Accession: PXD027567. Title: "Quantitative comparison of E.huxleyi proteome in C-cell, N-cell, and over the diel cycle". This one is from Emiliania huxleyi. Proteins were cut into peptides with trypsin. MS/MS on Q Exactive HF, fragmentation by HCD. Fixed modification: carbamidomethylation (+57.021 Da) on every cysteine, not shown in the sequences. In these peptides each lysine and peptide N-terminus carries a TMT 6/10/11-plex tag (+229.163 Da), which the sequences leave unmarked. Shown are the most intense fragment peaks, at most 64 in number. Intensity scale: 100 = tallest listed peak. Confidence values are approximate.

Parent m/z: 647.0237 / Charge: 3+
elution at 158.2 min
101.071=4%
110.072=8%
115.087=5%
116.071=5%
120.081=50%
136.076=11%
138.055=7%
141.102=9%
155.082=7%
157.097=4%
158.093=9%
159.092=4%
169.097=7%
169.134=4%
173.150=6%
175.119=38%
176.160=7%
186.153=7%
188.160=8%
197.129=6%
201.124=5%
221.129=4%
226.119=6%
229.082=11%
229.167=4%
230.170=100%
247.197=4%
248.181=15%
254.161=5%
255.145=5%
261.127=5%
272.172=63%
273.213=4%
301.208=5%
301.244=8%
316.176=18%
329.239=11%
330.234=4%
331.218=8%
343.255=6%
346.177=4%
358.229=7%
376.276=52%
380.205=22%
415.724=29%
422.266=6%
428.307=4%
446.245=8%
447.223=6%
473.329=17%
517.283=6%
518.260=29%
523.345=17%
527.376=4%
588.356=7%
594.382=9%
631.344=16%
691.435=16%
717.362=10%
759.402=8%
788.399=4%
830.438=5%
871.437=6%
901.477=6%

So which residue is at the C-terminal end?
It is lysine (K).

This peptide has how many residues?
Its length is 14 residues.

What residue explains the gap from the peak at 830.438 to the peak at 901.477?
The two peaks differ by 71.039; this matches alanine (A), residue mass 71.037.

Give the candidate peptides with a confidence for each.
GCALQAAM(ox)LSPAFK [0.99]

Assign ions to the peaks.
376.276 [y1], 523.345 [y2], 594.382 [y3], 691.435 [y4], 447.223 [b2], 518.260 [b3], 631.344 [b4], 759.402 [b5], 830.438 [b6], 901.477 [b7], 101.071 [imm(Q)], 120.081 [imm(F)], 230.170 [tag ion]

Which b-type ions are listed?
b2, b3, b4, b5, b6 and b7.

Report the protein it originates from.
Heat shock protein 70 (EMIHUDRAFT_434946, R1EVT4), residues 403 to 416; number of other genes with the same peptide: 3.

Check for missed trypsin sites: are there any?
No site was missed.

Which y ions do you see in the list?
y1, y2, y3 and y4.